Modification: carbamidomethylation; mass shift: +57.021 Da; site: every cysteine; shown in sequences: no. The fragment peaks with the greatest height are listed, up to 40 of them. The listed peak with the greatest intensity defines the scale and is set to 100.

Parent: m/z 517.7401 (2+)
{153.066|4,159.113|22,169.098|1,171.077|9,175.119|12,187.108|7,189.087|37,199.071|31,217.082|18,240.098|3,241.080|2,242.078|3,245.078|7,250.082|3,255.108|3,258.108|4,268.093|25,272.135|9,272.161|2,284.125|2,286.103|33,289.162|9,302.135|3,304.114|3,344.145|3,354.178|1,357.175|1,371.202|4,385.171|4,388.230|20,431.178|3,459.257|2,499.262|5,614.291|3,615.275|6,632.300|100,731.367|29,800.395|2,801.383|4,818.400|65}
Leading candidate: DTSVDEVNR - confident
Formula: C40H67N13O19 | Calculated monoisotopic mass: 1033.4676 Da | Mass error: -1.9 ppm | Bond coverage: 6 of 8 | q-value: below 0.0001 | Protein match: Glyceraldehyde-3-phosphate dehydrogenase (gap, P27726) | Neutral mass: 1033.466 Da
Labelled peaks:
m/z 175.119: y1
m/z 289.162: y2
m/z 388.230: y3
m/z 632.300: y5
m/z 731.367: y6
m/z 818.400: y7
m/z 217.082: b2
m/z 304.114: b3
m/z 272.135: y2-17
m/z 371.202: y3-17
m/z 499.262: y4-18
m/z 614.291: y5-18
m/z 615.275: y5-17
m/z 800.395: y7-18
m/z 199.071: b2-18
m/z 286.103: b3-18
m/z 385.171: b4-18
m/z 189.087: a2
m/z 159.113: int. SV-28
m/z 169.098: int. SV-18
m/z 187.108: int. SV
m/z 245.078: int. DE
m/z 284.125: int. SVD-18
m/z 302.135: int. SVD
m/z 344.145: int. VDE
m/z 431.178: int. SVDE

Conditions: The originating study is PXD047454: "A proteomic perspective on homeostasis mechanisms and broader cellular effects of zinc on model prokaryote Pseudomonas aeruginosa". Derived from Pseudomonas aeruginosa PAO1. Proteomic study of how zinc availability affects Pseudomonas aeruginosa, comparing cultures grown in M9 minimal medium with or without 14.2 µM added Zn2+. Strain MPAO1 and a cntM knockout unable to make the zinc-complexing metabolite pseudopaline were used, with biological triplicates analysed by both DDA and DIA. Protein digestion was performed with trypsin. Tandem mass spectra were obtained on Q Exactive.